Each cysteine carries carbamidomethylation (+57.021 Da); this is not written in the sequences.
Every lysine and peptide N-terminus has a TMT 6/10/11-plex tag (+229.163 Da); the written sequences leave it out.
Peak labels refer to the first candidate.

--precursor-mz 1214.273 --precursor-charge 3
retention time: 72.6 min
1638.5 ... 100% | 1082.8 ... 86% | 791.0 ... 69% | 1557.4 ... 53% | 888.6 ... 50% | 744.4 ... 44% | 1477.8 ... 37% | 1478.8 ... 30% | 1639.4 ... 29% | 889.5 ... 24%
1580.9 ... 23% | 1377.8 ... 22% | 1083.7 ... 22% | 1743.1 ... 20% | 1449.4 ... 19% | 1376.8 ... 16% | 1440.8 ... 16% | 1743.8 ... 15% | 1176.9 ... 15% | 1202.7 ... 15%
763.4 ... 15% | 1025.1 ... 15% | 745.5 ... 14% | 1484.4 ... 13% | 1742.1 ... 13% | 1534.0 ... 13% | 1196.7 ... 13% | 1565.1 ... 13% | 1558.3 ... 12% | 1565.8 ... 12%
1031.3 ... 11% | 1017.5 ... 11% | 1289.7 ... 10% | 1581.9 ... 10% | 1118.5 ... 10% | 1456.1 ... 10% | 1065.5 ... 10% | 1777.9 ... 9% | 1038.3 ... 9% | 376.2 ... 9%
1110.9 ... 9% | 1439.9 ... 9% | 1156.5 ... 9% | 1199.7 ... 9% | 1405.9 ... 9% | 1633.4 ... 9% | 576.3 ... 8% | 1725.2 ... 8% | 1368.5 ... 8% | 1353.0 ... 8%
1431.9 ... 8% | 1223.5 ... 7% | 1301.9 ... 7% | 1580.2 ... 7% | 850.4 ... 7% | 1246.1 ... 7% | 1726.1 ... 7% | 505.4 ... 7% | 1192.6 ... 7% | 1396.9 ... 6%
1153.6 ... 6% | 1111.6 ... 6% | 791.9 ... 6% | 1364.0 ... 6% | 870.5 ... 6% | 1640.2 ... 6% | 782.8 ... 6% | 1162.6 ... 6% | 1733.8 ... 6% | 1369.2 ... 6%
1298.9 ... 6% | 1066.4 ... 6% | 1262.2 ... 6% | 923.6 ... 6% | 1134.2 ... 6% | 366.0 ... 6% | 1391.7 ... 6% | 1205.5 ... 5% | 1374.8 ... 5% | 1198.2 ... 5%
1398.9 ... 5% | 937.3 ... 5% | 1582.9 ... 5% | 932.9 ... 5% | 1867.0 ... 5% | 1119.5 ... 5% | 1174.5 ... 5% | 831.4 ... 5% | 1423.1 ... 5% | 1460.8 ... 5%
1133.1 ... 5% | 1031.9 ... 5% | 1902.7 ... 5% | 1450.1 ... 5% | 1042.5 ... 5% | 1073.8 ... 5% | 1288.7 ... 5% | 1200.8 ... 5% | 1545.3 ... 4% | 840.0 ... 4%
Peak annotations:
376.2,y1 +K
505.4,y2 +E
576.3,y3 +A
744.4,y5 +PA
831.4,y6 +S
888.6,y7 +G
1017.5,y8 +E
1118.5,y9 +T
1289.7,y11 +GN
1376.8,y12 +S
1477.8,y13 +T
1777.9,y16 +GQD
1031.3,y19^2 +PVS
1288.7,y22^2 +SAK
1353.0,y23^2 +Q
1439.9,y25^2 +SS
763.4,b5
850.4,b6 +S
1065.5,b8 +SQ
1223.5,b10 +SA
1580.9,b11 +K
791.0,b11^2
1025.1,b16^2
1082.8,b17^2 +D
1133.1,b18^2 +T
1176.9,b19^2 +S
1262.2,b21^2 +GN
1405.9,b24^2 +TEG
1449.4,b25^2 +S
1633.4,b29^2
870.5,y7-18
1460.8,y13-17
745.5,y5 13C
1066.4,b8 13C
1119.5,y9 13C
1478.8,y13 13C
1581.9,b11 13C
Likeliest peptide: ESSTESSQSAKPVSGQDTSGNTEGSPAAEK [0.99]
Modified residues: only the fixed ones
Chemical formula: C140[13C]12H249N38[15N]3O61
Calculated mass: 3639.7956 Da
Bonds covered: 19 of 29
Taxon: Homo sapiens

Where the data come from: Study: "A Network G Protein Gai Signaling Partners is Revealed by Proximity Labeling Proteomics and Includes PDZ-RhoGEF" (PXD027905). Sample species: Homo sapiens. Protease used: trypsin. The instrument in this experiment was Orbitrap Fusion; ions were fragmented by CID. MS2 resolution: low (0.5 m/z tolerance).